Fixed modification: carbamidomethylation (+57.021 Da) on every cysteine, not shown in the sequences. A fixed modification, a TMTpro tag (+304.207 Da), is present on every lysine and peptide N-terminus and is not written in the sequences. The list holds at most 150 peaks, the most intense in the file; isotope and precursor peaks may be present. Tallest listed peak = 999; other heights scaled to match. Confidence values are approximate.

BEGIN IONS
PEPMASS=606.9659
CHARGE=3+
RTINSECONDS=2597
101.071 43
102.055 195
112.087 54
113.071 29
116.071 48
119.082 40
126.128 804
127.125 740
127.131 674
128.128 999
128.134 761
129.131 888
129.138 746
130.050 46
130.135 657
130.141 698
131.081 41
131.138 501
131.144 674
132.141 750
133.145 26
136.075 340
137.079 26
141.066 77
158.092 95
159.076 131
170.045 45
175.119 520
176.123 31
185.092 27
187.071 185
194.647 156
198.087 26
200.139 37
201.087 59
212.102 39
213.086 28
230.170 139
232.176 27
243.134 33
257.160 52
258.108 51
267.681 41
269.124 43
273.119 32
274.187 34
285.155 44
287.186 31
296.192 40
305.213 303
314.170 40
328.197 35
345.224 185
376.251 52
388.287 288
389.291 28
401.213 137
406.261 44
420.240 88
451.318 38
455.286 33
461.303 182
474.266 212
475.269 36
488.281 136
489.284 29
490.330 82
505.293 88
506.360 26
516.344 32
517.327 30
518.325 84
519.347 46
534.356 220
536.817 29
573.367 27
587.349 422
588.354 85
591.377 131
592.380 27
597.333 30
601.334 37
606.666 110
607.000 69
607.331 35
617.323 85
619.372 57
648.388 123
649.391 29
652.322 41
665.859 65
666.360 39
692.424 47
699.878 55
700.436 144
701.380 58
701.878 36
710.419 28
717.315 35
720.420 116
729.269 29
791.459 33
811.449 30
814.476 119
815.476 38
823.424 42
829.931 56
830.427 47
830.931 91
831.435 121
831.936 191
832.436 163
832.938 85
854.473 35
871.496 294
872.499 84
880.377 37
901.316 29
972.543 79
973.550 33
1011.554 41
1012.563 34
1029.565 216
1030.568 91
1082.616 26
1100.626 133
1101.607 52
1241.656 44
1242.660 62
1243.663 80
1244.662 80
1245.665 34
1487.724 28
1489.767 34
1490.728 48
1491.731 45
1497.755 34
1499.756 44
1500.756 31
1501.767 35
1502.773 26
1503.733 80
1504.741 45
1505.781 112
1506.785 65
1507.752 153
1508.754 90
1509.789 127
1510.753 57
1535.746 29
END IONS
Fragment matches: 175.119 is y1+; 401.213 is y3+; 717.315 is y6+; 880.377 is y7+; 406.261 is b1+; 519.347 is b2+; 648.388 is b3+; 811.449 is b4+; 158.092 is y1-NH3+; 101.071 is Imm-Q; 102.055 is Imm-E; 112.087 is Imm-R-NH3; 136.075 is Imm-Y; 305.213 is tag ion; 126.128 is tag reporter; 127.125 is tag reporter; 127.131 is tag reporter; 128.128 is tag reporter; 128.134 is tag reporter; 129.131 is tag reporter; 129.138 is tag reporter; 130.135 is tag reporter; 130.141 is tag reporter; 131.138 is tag reporter; 131.144 is tag reporter; 132.141 is tag reporter; 133.145 is tag reporter; 137.079 is Imm-Y isotope; 176.123 is y1+ isotope; 649.391 is b3+ isotope
Possible identities:
1) TIEYQYSNDPER - 99%
Modifications: only the fixed ones
Precursor mass error: +0.1 ppm
Cleavages seen: 8 of 11
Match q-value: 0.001
Order not fixed by the main ion series: S7-D9, P10-E11

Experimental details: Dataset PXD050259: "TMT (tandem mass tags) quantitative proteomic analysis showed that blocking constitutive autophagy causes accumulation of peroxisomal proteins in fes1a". The sample is from Arabidopsis thaliana. Recorded for this sample: material: seedlings; medium: MS solid medium. For digestion, trypsin was used. Tandem mass spectra were obtained on Q Exactive HF by means of HCD fragmentation.